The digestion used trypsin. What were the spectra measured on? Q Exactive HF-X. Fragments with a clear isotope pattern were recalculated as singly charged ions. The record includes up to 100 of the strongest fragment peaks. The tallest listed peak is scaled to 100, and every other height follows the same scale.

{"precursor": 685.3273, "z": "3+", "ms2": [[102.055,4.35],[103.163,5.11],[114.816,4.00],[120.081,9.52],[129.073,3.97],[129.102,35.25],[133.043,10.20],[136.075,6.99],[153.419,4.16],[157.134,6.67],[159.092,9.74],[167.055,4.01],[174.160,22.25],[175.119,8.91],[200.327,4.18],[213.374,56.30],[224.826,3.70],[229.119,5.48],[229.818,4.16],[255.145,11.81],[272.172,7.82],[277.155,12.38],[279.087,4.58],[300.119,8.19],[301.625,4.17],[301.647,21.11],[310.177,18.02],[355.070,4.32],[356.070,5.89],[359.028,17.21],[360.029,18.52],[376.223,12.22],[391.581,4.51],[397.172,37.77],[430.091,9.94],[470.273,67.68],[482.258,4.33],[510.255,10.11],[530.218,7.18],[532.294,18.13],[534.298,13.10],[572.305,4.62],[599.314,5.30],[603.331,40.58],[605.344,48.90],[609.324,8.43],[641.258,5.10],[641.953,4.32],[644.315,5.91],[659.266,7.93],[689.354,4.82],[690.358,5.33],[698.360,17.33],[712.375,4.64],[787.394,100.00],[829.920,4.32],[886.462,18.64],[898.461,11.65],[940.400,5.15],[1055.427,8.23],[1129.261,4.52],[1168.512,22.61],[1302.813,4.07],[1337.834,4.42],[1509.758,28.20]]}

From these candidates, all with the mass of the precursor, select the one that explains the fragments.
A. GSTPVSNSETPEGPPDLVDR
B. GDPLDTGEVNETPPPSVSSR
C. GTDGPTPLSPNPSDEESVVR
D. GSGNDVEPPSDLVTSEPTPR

D (GSGNDVEPPSDLVTSEPTPR). The number of matched b and y ions is 1 for A, 1 for B, 1 for C and 12 for D.

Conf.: 99%
Explained peaks: 175.12 -> y_1 | 272.17 -> y_2 | 470.27 -> y_4 | 599.31 -> y_5 | 787.39 -> y_7 | 886.46 -> y_8 | 698.36 -> y_13²⁺ | 530.22 -> b_6 | 659.27 -> b_7 | 940.40 -> b_10 | 1055.43 -> b_11 | 1168.51 -> b_12 | 255.15 -> y_2-NH3 | 689.35 -> y_13-H2O²⁺ | 641.26 -> b_7-H2O | 300.12 -> internal-PSD | 397.17 -> internal-PPSD | 510.26 -> internal-PPSDL | 609.32 -> internal-PPSDLV | 102.06 -> imm. E